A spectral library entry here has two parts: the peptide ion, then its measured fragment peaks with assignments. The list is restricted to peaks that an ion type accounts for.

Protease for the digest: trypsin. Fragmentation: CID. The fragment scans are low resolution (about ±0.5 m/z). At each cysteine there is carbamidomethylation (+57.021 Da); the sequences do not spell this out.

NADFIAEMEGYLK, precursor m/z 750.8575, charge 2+
423.17 201 y3
448.02 349 b4
480.09 369 y4
544.08 150 b5-NH3
560.99 678 b5
562.08 317 b5 13C
609.06 196 y5
632.04 213 b6
869.11 349 y7
940.17 999 y8
941.11 684 y8 13C
1021.12 188 b9
1053.23 264 y9
1200.21 147 y10
1241.20 151 b11
Match probability: 99%

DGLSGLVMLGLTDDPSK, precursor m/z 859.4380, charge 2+
331.06 210 y3
543.13 201 b6
561.10 188 y5
624.11 144 b7-H2O
642.14 306 b7
643.09 115 b7 13C
662.04 364 y6
663.08 134 y6 13C
716.87 155 y14++
773.09 268 b8
774.10 124 b8 13C
775.06 341 y7
776.11 149 y7 13C
832.08 999 y8
833.09 579 y8 13C
850.28 200 p-H2O++
868.20 120 b9-H2O
886.19 486 b9
887.18 306 b9 13C
943.16 155 b10
944.24 111 b10 13C
945.22 342 y9
946.23 209 y9 13C
1056.24 130 b11
1076.15 515 y10
1077.17 374 y10 13C
1157.31 138 b12
1175.17 278 y11
1176.26 242 y11 13C
1272.18 108 b13
1387.20 125 b14
1388.24 115 b14 13C
Match probability: 99%

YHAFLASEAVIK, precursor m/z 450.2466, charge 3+
323.69 104 y6++
352.19 204 b6++
359.17 96 y3 or y7++
430.21 42 y4
444.32 999 p-H2O+++
495.53 26 b9++
545.22 50 b10++
559.22 24 y5
601.74 78 b11++
632.11 40 b5
646.16 127 y6
647.14 42 y6 13C
703.09 45 b6
717.15 24 y7
Match probability: 99%